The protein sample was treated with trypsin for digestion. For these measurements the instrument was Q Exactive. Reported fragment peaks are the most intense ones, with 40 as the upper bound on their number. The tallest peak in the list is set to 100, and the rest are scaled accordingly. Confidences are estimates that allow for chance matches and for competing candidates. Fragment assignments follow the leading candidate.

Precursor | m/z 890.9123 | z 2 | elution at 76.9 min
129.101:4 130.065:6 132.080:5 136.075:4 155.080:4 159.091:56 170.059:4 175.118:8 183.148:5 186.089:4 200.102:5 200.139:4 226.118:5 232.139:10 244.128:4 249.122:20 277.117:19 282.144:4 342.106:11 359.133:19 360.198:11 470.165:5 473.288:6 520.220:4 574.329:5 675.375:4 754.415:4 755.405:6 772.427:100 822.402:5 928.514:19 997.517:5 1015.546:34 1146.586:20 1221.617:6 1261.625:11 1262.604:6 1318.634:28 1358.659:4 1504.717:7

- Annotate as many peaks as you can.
  y_1+ +R (175.118); y_2+ +G (232.139); y_3+ +Q (360.198); y_5+ +TL (574.329); y_6+ +T (675.375); y_7+ +P (772.427); y_8+ +K(fo) (928.514); y_9+ +S (1015.546); y_10+ +M (1146.586); y_11+ +D (1261.625); y_12+ +G (1318.634); y_13+ +W (1504.717); b_2+ +FE (277.117); b_4+ +WG (520.220); y_7-H2O+ (754.415); y_7-NH3+ (755.405); a_2+ (249.122); int(SK(fo)-H2O) (226.118); int(SK(fo)) (244.128); int(WGD) (359.133); immonium W (159.091)

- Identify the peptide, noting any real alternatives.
  - FEWGDMSK(fo)PTTLQGR [0.90]

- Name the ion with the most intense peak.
  The m/z 772.427 peak is y_7+, meaning the last 7 residues (PTTLQGR), charge 1+.